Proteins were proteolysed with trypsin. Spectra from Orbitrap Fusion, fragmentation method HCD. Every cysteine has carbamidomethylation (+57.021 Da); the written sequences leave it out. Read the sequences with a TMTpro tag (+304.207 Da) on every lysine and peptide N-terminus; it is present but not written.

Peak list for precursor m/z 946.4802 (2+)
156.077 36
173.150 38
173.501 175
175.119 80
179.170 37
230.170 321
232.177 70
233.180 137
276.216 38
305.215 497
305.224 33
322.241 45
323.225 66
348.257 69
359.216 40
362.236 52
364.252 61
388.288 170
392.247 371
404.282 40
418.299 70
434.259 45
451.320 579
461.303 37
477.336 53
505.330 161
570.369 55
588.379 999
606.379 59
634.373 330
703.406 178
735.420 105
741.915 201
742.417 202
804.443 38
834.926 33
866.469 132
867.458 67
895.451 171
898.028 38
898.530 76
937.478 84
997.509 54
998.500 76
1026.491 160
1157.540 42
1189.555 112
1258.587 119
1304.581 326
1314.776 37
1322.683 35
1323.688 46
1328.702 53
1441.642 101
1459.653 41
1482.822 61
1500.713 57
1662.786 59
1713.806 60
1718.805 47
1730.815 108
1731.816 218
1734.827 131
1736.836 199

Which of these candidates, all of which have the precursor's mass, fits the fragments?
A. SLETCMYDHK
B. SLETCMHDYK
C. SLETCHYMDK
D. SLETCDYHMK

Answer A: SLETCMYDHK.

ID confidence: secure
Matched peaks:
305.215,cleaved tag
364.252,a(1)
392.247,b(1)
451.320,y(1)
477.336,a(2)
505.330,b(2)
570.369,y(2)-H2O
588.379,y(2)
606.379,a(3)
634.373,b(3)
703.406,y(3)
735.420,b(4)
866.469,y(4)
867.458,a(5)
895.451,b(5)
937.478,precursor-H2O++
997.509,y(5)
998.500,a(6)
1026.491,b(6)
1157.540,y(6)
1189.555,b(7)
1258.587,y(7)
1304.581,b(8)
1441.642,b(9)
1500.713,y(9)